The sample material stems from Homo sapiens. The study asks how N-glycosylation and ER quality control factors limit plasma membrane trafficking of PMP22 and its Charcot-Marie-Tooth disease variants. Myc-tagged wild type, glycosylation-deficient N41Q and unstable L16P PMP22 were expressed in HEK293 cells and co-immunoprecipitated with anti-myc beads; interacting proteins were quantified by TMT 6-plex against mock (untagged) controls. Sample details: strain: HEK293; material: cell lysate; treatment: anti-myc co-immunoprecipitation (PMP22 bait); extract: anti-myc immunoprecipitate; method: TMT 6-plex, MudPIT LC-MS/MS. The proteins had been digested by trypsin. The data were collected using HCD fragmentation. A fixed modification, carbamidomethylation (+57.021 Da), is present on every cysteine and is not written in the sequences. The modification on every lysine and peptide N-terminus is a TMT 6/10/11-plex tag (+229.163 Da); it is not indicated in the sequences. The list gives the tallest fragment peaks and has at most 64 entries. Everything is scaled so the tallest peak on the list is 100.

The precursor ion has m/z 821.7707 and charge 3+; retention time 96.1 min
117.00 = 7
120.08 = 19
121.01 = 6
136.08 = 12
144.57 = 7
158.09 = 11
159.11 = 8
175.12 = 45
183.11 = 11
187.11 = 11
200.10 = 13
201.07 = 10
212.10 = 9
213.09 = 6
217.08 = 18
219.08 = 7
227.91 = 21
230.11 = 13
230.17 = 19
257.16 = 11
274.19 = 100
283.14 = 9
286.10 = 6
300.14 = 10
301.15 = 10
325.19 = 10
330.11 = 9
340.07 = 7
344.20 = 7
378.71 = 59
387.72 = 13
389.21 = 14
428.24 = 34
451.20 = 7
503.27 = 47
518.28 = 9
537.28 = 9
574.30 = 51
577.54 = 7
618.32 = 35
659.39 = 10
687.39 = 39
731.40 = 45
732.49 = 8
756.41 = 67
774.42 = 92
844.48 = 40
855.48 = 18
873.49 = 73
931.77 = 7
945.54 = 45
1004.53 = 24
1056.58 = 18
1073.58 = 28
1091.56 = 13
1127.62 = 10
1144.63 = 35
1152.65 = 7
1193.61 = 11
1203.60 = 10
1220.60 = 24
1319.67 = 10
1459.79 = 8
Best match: TGDAISVMSEVAQTLLTQDVR
Confidence: confident
Elemental formula: C101[13C]4H180N27[15N]O37S; Matched intensity: 71%; Cleavages seen: 16 of 20; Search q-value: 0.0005; Protein's organism: Homo sapiens
Peaks accounted for: 158.09 y1-NH3, 159.11 internal SV-CO, 175.12 y1, 187.11 internal SV, 200.10 internal AQ, 201.07 internal MS-H2O, 212.10 internal QT-H2O, 217.08 internal SE, 219.08 internal MS, 230.11 internal QT, 230.17 tag ion, 257.16 y2-NH3, 274.19 y2, 301.15 y5-NH3 2+, 389.21 y3, 503.27 b3, 574.30 b4, 618.32 y5, 659.39 a5, 687.39 b5, 731.40 y6, 756.41 b6-H2O, 774.42 b6, 844.48 y7, 855.48 b7-H2O, 873.49 b7, 945.54 y8, 1004.53 b8, 1091.56 b9, 1144.63 y10, 1220.60 b10, 1319.67 b11